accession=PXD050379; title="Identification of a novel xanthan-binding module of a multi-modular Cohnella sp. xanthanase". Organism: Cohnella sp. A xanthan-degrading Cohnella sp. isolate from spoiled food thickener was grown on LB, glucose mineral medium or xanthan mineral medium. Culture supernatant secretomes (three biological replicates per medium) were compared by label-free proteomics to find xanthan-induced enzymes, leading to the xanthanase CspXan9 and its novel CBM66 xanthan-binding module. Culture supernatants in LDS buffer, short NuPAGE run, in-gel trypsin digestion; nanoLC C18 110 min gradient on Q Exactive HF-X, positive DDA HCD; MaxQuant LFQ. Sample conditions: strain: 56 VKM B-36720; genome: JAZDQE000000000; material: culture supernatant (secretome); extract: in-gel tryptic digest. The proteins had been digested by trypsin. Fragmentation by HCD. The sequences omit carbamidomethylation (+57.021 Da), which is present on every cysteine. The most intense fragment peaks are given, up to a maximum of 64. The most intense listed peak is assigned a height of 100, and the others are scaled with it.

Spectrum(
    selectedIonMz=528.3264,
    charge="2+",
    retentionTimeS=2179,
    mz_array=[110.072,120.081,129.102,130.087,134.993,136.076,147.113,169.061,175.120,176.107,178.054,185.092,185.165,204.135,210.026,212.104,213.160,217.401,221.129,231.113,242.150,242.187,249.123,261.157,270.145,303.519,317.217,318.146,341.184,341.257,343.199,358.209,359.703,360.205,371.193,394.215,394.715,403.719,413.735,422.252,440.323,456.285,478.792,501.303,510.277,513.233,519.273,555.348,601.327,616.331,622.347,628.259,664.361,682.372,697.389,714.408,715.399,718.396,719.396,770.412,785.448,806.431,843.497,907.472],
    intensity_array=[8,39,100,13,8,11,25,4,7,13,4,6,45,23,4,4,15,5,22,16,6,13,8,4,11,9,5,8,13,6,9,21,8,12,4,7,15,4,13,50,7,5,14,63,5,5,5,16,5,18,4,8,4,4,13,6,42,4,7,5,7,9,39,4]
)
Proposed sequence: VLKVDPSIGK
Confidence: firm, 99%
Modifications: none
Formula: C48H86N12O14
Precursor error: -0.4 ppm
Explained intensity: 63%
Protein: Small subunit ribosomal protein S1 (DFP98_1335, A0A3D9IAV5)
Precursor neutral mass: 1054.638 Da
Stretches of unproven order: P6-S7
Fragment ions: 147.113 (y1) | 204.135 (y2) | 317.217 (y3) | 501.303 (y5) | 616.331 (y6) | 715.399 (y7) | 358.209 (y7²⁺) | 843.497 (y8) | 422.252 (y8²⁺) | 478.792 (y9²⁺) | 213.160 (b2) | 341.257 (b3) | 440.323 (b4) | 555.348 (b5) | 129.102 (y1-H2O) | 130.087 (y1-NH3) | 242.150 (y5-H2O²⁺) | 697.389 (y7-H2O) | 413.735 (y8-NH3²⁺) | 185.165 (a2) | 185.092 (internal PS) | 242.187 (internal LK) | 343.199 (internal KVD) | 456.285 (internal LKVD)